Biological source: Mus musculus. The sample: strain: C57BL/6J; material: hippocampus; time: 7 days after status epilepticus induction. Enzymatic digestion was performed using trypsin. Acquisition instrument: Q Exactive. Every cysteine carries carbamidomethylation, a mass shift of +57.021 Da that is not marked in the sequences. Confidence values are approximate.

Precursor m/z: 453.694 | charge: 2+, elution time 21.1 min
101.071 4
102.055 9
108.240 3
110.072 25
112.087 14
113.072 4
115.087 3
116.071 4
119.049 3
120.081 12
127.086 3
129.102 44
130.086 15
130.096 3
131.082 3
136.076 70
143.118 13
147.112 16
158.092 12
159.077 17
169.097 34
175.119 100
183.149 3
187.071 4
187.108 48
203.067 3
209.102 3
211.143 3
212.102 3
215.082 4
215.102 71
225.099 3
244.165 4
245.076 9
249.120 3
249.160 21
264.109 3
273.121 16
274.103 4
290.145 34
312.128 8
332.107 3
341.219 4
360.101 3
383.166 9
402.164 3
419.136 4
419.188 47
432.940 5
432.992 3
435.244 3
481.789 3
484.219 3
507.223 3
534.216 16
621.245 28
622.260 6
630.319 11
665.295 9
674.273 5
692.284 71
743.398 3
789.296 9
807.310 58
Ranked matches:
* VDASDEDR | very strong
Formula: C34H55N11O18
Share of listed intensity explained: 61%
Bond coverage: 7 of 7
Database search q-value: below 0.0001
Protein match: Synaptojanin-1 (Synj1, Q8CHC4)
Residues: 108-115
Species: Mus musculus
Observed mass: 905.373 Da
Identified fragments: {"immonium E": 102.055, "immonium R-NH3": 112.087, "int. AS-CO": 131.082, "y1-NH3": 158.092, "int. AS": 159.077, "y1": 175.119, "int. DA": 187.071, "a2": 187.108, "int. SD": 203.067, "b2": 215.102, "int. DE": 245.076, "y2-NH3": 273.121, "int. DAS": 274.103, "y2": 290.145, "int. SDE": 332.107, "int. DED": 360.101, "y3-NH3": 402.164, "y3": 419.188, "y4": 534.216, "y5": 621.245, "y6-H2O": 674.273, "y6": 692.284, "y7-H2O": 789.296, "y7": 807.310}